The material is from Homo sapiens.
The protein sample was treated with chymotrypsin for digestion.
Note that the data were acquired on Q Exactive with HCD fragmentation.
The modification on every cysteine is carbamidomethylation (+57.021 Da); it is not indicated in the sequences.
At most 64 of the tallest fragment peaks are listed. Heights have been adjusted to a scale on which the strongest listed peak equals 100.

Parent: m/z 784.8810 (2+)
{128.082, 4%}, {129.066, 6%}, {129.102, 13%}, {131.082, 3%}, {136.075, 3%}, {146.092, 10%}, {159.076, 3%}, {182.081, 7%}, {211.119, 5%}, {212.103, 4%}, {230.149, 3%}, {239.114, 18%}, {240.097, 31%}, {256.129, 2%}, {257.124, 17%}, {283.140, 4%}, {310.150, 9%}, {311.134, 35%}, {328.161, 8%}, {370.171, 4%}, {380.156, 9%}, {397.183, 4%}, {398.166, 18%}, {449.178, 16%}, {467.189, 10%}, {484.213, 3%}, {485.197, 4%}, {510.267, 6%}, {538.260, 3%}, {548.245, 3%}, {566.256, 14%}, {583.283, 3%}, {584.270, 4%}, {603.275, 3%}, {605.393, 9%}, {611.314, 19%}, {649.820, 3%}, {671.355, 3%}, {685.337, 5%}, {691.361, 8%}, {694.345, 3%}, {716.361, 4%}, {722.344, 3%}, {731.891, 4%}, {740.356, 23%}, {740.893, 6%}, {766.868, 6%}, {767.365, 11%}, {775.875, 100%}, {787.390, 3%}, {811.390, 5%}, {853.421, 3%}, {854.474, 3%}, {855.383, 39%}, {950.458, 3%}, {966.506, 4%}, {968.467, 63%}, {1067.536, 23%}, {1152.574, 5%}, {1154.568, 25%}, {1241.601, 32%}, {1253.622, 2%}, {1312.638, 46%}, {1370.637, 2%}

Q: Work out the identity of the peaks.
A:
- 775.875: precursor-H2O^2
- 968.467: y8
- 1312.638: y12
- 855.383: y7
- 311.134: b3-NH3
- 1241.601: y11
- 240.097: b2-NH3
- 1154.568: y10
- 1067.536: y9
- 740.356: y6
- 611.314: y5
- 398.166: b4-NH3
- 239.114: b2-H2O
- 257.124: b2
- 310.150: b3-H2O
- 328.161: b3
- 182.081: y1
- 510.267: y4
- 811.390: b8-H2O
- 685.337: b13-H2O^2
- 397.183: b4-H2O
- 584.270: b6-NH3
- 485.197: b5-NH3
- 583.283: b6-H2O
- 694.345: b13^2
- 136.075: immonium Y
- 649.820: b12-H2O^2
- 484.213: b5-H2O
- 722.344: y6-H2O
- 950.458: y8-H2O
- 159.076: int(AS)
- 131.082: int(AS-CO)

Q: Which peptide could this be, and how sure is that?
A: QQASSVLDETRTAY (very strong)

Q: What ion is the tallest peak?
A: m/z 775.875, ion precursor-H2O^2, the whole peptide after loss of water.

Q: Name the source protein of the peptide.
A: Activating signal cointegrator 1 complex subunit 2 (ASCC2, Q9H1I8), residues 381 to 394.